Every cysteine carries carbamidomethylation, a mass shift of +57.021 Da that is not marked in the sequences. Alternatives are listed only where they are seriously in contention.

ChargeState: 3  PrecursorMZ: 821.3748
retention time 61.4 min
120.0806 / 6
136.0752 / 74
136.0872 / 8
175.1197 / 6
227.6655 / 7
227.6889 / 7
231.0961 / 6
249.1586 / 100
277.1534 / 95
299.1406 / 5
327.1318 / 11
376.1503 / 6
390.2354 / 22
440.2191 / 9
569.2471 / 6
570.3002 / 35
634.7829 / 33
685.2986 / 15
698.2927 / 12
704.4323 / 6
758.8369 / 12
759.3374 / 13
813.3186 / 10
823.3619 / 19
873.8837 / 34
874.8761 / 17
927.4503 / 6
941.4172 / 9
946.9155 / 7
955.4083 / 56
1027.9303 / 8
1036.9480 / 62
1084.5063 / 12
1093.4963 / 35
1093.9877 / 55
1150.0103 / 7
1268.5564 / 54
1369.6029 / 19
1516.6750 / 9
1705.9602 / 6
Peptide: YLLYYTEFTPTEKDEYACR
How sure: confident
Mods: only the fixed ones | Calculated mass: 2461.1148 Da | Precursor mass error: -5.0 ppm | Bond coverage: 14 of 18 | Protein: Beta-2-microglobulin (B2M, P61769) | Position in protein: 83-101 | Organism: Homo sapiens | Observed mass: 2461.103 Da | Specificity: one end was not made by the enzyme
Fragment annotation: 120.0806 [imm(F)]; 136.0752 [imm(Y)]; 175.1197 [y(1)]; 231.0961 [TE internal]; 249.1586 [a(2)]; 277.1534 [b(2)]; 299.1406 [YY-CO internal]; 327.1318 [YY internal]; 390.2354 [b(3)]; 440.2191 [LYY internal]; 569.2471 [y(4)]; 634.7829 [y(10)++]; 685.2986 [y(11)++]; 698.2927 [y(5)]; 758.8369 [y(12)++]; 759.3374 [y(12)++ M+1]; 813.3186 [y(6)]; 823.3619 [y(13)++]; 873.8837 [y(14)++]; 941.4172 [y(7)]; 946.9155 [y(15)-NH3++]; 955.4083 [y(15)++]; 1027.9303 [y(16)-H2O++]; 1036.9480 [y(16)++]; 1084.5063 [y(17)-H2O++]; 1093.4963 [y(17)++]; 1150.0103 [y(18)++]; 1268.5564 [y(10)]; 1369.6029 [y(11)]; 1516.6750 [y(12)]

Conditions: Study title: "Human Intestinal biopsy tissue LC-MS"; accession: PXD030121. The sample comes from Homo sapiens. Sample conditions: material: colon biopsy tissue; clinical group: severe ulcerative colitis; treatment: none (no infliximab history). Digested with trypsin. The instrument was Orbitrap Exploris 480, and the fragmentation method was HCD.